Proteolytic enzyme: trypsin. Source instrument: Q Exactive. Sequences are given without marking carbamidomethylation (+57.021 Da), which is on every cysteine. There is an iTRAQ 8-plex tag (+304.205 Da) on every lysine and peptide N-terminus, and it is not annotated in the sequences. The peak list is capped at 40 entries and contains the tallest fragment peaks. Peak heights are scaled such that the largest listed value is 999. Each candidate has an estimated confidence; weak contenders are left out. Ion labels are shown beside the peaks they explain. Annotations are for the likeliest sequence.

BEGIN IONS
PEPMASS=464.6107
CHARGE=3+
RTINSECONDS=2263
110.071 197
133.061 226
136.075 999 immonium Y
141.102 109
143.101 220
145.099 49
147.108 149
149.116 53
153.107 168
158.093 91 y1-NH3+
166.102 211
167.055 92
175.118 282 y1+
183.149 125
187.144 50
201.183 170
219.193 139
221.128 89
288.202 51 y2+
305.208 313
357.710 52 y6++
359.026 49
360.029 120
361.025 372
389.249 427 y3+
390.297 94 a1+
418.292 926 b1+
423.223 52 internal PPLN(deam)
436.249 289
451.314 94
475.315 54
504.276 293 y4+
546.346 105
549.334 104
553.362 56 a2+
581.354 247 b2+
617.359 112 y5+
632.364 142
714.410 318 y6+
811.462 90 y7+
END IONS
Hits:
1. LYPPLN(deam)TIR (0.99)
Elemental formula: C58[13C]7H106N15[15N]O17
Calculated monoisotopic mass: 1390.8127 Da
Explained intensity: 53%
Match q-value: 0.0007